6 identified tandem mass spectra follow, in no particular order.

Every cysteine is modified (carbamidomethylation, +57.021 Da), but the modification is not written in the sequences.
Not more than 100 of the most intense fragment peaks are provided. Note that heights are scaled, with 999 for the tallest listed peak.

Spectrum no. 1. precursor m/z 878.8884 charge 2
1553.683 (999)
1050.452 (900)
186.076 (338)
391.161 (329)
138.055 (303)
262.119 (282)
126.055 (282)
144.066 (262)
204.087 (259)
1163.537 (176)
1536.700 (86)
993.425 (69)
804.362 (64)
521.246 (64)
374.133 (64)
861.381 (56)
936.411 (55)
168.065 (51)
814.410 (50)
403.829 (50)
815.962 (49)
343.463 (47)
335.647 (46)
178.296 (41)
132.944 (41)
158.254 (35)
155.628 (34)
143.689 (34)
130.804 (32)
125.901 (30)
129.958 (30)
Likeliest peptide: FNEIGGDQAT(+203.08)EMNK
Posterior probability: 90%
Monoisotopic mass: 1755.7621 Da
Cleavages seen: 6 of 13
Protein: Alpha-2-macroglobulin receptor-associated protein (LOC113496681, A0A7E5VTW7)
Fragment matches: 936.411 y8, 993.425 y9, 1050.452 y10, 1163.537 y11, 262.119 b2, 391.161 b3, 861.381 b8, 804.362 y7-NH3, 374.133 b3-NH3, 138.055 HexNAc fragment oxonium, 144.066 HexNAc fragment oxonium, 168.065 HexNAc-2H2O oxonium, 186.076 HexNAc-H2O oxonium, 204.087 HexNAc oxonium, 1553.683 Y0

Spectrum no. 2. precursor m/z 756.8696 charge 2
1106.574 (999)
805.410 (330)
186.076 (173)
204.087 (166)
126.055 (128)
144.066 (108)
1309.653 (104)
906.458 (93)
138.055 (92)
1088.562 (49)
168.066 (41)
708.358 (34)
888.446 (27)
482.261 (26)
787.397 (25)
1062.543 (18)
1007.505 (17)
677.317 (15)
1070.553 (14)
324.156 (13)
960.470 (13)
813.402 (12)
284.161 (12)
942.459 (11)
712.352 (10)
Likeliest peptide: VTTPPESTFK with O-linked sugar of composition HexNAc2 (+406.159 Da); the site is not settled
Posterior probability: 90%
Fragment matches: 482.261 y4, 708.358 y6, 805.410 y7, 906.458 y8, 1007.505 y9, 712.352 b7, 813.402 b8, 960.470 b9, 787.397 y7-H2O, 888.446 y8-H2O, 284.161 b3-H2O, 942.459 b9-H2O, 138.055 HexNAc fragment oxonium, 144.066 HexNAc fragment oxonium, 168.066 HexNAc-2H2O oxonium, 186.076 HexNAc-H2O oxonium, 204.087 HexNAc oxonium, 1106.574 Y0, 1309.653 Y1, 324.156 int(PPE)

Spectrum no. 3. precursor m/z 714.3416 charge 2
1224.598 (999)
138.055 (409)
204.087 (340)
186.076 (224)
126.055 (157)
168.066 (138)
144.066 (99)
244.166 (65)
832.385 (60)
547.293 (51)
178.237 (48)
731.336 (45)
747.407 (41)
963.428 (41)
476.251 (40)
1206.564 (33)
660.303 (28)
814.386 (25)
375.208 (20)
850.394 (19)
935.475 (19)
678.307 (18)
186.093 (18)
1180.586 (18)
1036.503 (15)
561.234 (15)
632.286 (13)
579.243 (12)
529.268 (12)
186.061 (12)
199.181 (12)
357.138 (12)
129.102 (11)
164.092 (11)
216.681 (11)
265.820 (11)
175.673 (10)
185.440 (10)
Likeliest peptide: TSTGMTVATMPK and O-linked sugar of composition HexNAc1 (+203.079 Da), position not fixed by the fragments
Posterior probability: 90%
Fragment matches: 244.166 y2, 375.208 y3, 476.251 y4, 547.293 y5, 747.407 y7, 935.475 y9, 1036.503 y10, 579.243 b6, 678.307 b7, 850.394 b9, 129.102 y1-H2O, 561.234 b6-H2O, 660.303 b7-H2O, 731.336 b8-H2O, 832.385 b9-H2O, 963.428 b10-H2O, 138.055 HexNAc fragment oxonium, 144.066 HexNAc fragment oxonium, 168.066 HexNAc-2H2O oxonium, 186.076 HexNAc-H2O oxonium, 204.087 HexNAc oxonium, 1224.598 Y0

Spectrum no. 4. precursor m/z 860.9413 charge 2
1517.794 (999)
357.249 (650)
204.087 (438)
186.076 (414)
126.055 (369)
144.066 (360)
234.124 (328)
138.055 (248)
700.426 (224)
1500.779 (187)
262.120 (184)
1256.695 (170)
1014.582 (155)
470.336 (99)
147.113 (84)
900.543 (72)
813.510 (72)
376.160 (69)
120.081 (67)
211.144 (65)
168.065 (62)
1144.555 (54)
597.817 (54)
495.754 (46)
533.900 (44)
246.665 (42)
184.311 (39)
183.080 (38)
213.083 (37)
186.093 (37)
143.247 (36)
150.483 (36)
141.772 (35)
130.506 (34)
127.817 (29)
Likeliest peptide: NFNQNSITEIPLK, carrying O-linked sugar of composition HexNAc1 (+203.079 Da) at an undetermined site
Posterior probability: 90%
Fragment matches: 147.113 y1, 357.249 y3, 470.336 y4, 700.426 y6, 813.510 y7, 900.543 y8, 1014.582 y9, 1256.695 y11, 262.120 b2, 376.160 b3, 234.124 a2, 138.055 HexNAc fragment oxonium, 144.066 HexNAc fragment oxonium, 168.065 HexNAc-2H2O oxonium, 186.076 HexNAc-H2O oxonium, 204.087 HexNAc oxonium, 1517.794 Y0, 211.144 int(IP), 120.081 Imm-F

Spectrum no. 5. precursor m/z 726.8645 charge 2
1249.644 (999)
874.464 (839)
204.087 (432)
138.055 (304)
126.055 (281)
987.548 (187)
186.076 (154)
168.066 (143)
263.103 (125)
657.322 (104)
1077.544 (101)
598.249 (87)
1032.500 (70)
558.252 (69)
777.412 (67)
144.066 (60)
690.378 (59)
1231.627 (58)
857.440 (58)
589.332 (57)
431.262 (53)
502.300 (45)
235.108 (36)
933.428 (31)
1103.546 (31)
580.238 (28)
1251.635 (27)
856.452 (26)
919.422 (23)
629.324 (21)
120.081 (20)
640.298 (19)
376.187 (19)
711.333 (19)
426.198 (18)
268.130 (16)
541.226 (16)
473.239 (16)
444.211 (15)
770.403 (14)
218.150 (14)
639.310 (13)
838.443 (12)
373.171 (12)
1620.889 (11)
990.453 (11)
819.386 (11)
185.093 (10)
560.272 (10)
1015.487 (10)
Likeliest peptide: FDIPSTSANVAK + O-linked sugar of composition HexNAc1 (+203.079 Da) (site open)
Posterior probability: 90%
Fragment matches: 218.150 y2, 431.262 y4, 502.300 y5, 589.332 y6, 690.378 y7, 777.412 y8, 874.464 y9, 987.548 y10, 263.103 b2, 376.187 b3, 473.239 b4, 560.272 b5, 819.386 b8, 933.428 b9, 1032.500 b10, 1103.546 b11, 856.452 y9-H2O, 857.440 y9-NH3, 235.108 a2, 138.055 HexNAc fragment oxonium, 144.066 HexNAc fragment oxonium, 168.066 HexNAc-2H2O oxonium, 186.076 HexNAc-H2O oxonium, 204.087 HexNAc oxonium, 1249.644 Y0, 185.093 int(PS), 373.171 int(PSTS), 444.211 int(PSTSA), 558.252 int(PSTSAN), 120.081 Imm-F

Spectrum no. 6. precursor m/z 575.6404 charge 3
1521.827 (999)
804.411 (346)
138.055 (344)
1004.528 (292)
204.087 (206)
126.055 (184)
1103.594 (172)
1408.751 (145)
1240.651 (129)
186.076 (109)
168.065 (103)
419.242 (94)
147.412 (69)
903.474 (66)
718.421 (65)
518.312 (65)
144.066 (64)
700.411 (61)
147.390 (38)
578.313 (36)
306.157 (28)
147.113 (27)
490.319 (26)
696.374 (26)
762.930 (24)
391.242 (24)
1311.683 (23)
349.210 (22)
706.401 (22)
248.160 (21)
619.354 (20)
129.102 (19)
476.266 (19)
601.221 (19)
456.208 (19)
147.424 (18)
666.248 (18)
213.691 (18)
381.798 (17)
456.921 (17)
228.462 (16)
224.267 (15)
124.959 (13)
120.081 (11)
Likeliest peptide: LPAHVTVPETQTTK plus O-linked sugar of composition HexNAc1 (+203.079 Da), site not determined
Posterior probability: 90%
Fragment matches: 147.113 y1, 248.160 y2, 349.210 y3, 578.313 y5, 804.411 y7, 903.474 y8, 1004.528 y9, 1103.594 y10, 1240.651 y11, 1311.683 y12, 1408.751 y13, 419.242 b4, 518.312 b5, 619.354 b6, 718.421 b7, 129.102 y1-H2O, 696.374 y13-NH3++, 700.411 b7-H2O, 391.242 a4, 138.055 HexNAc fragment oxonium, 144.066 HexNAc fragment oxonium, 168.065 HexNAc-2H2O oxonium, 186.076 HexNAc-H2O oxonium, 204.087 HexNAc oxonium, 1521.827 Y0, 306.157 int(PAH), 456.208 int(PETQ)

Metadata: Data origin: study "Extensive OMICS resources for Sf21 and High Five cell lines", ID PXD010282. Species listed for the study: Spodoptera frugiperda and Trichoplusia ni. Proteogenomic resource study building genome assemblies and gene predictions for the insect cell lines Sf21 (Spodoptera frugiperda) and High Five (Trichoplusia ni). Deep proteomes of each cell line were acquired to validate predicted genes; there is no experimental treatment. Digestion of the proteins employed trypsin. Note that fragments of known charge are reported as if singly charged.